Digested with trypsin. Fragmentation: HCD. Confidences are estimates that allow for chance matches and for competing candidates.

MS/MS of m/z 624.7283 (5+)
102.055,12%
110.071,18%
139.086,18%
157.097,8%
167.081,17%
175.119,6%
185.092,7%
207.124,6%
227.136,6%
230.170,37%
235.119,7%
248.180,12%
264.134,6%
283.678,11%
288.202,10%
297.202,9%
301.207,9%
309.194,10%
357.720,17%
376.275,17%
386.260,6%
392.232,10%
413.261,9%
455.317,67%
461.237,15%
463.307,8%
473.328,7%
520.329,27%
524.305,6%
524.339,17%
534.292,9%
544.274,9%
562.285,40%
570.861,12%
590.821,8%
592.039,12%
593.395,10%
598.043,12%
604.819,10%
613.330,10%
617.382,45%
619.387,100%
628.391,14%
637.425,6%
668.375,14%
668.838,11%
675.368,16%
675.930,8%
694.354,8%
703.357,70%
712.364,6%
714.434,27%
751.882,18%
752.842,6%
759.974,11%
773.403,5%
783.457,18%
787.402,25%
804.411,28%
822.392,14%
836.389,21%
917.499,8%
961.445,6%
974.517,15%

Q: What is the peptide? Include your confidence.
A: [TMT6plex]-AC[Carbamidomethyl]TLELGPHQS[Phospho]PALPK[TMT6plex]S[Phospho]PPGSK[TMT6plex], probability 99%

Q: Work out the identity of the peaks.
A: y_8-H3PO4++ at 619.387, b_11-H3PO4++ at 703.357, internal PK[TMT6plex] at 455.317, y_4 at 617.382, b_3 at 562.285, intact tag at 230.170, b_5 at 804.411, y_5 at 714.434, y_3 at 520.329, b_13-H3PO4++ at 787.402, b_13++ at 836.389, immonium H at 110.071, b_12-H3PO4++ at 751.882, y_6-H3PO4 at 783.457, y_1 at 376.275, y_5++ at 357.720, b_4 at 675.368, b_7 at 974.517, b_2 at 461.237, y_8++ at 668.375, immonium E at 102.055, y_7-H3PO4++ at 570.861, y_11-H3PO4++ at 759.974, b_9++ at 604.819, y_6-H3PO4++ at 392.232, y_4++ at 309.194, b_1 at 301.207, b_3-H2O at 544.274, a_3 at 534.292, y_9-H3PO4++ at 675.930, y_2 at 463.307, b_6 at 917.499, internal PH at 235.119, internal PH-CO at 207.124

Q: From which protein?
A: FERM, ARHGEF and pleckstrin domain-containing protein 1 (Farp1, F8VPU2), residues 417 to 438.

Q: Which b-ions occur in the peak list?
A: b1, b2, b3, b4, b5, b6, b7, b9 and b13.

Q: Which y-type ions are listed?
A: y1, y2, y3, y4, y5 and y8.